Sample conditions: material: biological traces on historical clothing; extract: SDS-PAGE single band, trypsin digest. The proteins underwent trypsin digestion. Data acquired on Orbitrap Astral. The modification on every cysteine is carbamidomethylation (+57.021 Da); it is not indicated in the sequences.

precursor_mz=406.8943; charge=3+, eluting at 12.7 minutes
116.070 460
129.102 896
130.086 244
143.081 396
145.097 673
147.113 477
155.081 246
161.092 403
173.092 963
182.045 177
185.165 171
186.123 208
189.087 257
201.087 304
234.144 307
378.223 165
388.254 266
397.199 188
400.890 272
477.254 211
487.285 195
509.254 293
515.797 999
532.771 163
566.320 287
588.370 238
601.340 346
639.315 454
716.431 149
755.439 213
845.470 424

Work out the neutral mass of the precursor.
The expression (m/z − 1.00728) × 3 evaluates to 1217.661 Da.

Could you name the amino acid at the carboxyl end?
Lysine, written K.

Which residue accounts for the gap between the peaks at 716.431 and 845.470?
A difference of 129.039 is observed; it matches glutamate (E), residue mass 129.043.

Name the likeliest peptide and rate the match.
STGKEQSIQIK 99%

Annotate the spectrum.
mz,ion
129.102,y1-H2O
130.086,y1-NH3
147.113,y1
161.092,a2
189.087,b2
388.254,y3
400.890,parent-H2O³⁺
487.285,y8²⁺
515.797,y9²⁺
566.320,y10²⁺
588.370,y5
716.431,y6
845.470,y7

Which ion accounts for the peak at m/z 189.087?
Peak m/z 189.087 -> b2: the first 2 residues (ST), charge 1+.

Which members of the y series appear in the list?
y1, y3, y5, y6, y7, y8, y9 and y10.

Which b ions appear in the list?
b2.